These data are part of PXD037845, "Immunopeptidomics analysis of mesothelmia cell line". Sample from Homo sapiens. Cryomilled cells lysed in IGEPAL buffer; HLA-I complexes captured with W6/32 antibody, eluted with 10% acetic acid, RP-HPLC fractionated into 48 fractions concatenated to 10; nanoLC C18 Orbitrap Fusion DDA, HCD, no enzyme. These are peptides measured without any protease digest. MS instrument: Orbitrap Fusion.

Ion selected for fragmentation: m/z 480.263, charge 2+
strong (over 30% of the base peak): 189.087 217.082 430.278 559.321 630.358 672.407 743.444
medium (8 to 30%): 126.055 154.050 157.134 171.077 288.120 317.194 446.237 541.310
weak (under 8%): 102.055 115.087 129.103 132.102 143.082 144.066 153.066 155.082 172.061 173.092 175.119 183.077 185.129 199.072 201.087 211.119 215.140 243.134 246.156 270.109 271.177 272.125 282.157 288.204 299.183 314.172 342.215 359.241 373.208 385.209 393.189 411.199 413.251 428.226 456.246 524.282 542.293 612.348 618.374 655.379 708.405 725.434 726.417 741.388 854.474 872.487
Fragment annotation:
mz,ion
102.055,imm E
115.087,internal AA-CO
132.102,y1
143.082,internal AA
157.134,internal AL-CO
173.092,internal EA-CO
183.077,internal EA-H2O
185.129,internal AL
189.087,a2
199.072,b2-H2O
201.087,internal EA
215.140,internal LE-CO
217.082,b2
243.134,internal LE
270.109,b3-H2O
271.177,y2-NH3
272.125,internal EAA
288.120,b3
288.204,y2
299.183,internal AAR
314.172,internal EAL
342.215,y3-NH3
359.241,y3
385.209,internal ALEA
413.251,y4-NH3
428.226,internal EAAR
430.278,y4
541.310,y5-H2O
542.293,y5-NH3
559.321,y5
655.379,y6-NH3
672.407,y6
725.434,y7-H2O
726.417,y7-NH3
743.444,y7
854.474,y8-H2O
872.487,y8
Putative peptide: SEALEAARI
Conf.: 0.99
Modified residues: none
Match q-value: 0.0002
Measured neutral mass: 958.511 Da
Order not shown by the fragments: none